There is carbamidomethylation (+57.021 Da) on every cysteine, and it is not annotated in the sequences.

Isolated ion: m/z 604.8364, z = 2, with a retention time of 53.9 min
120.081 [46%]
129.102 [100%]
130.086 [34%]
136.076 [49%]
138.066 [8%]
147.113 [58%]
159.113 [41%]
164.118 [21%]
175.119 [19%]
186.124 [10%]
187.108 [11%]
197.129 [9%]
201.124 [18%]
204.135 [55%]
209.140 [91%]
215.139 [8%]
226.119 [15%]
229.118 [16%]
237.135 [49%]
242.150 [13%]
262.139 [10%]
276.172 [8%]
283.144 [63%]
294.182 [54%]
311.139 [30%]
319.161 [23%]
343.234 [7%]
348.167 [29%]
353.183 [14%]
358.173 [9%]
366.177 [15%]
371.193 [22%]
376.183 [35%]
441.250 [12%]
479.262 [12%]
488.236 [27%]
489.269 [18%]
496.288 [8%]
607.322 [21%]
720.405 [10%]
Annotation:
- y1, 147.113
- y2, 204.135
- y3, 319.161
- y4, 376.183
- y5, 489.269
- b2, 237.135
- b3, 366.177
- b4, 479.262
- b5, 607.322
- b6, 720.405
- y1-H2O, 129.102
- y1-NH3, 130.086
- y2-H2O, 186.124
- y2-NH3, 187.108
- y4-H2O, 358.173
- b3-H2O, 348.167
- a2, 209.140
- int(VE-CO), 201.124
- int(VE), 229.118
- int(LQ), 242.150
- int(ELQ-H2O), 353.183
- int(ELQ), 371.193
Match: HVELQILGN[Deamidated]GK
ID confidence: high
Modified residues: deamidation on N9
Elemental formula: C53H89N15O17
Mass error: +1.8 ppm
Share of listed intensity explained: 60%
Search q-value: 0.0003
Taxon: Treponema denticola
Residues the ladder does not order: H1-V2

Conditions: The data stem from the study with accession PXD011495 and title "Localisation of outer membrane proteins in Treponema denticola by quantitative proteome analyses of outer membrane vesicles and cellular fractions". Organism(s): Treponema denticola ATCC 35405. The digesting enzyme was trypsin. Precursors were fragmented using HCD; instrument: Q Exactive.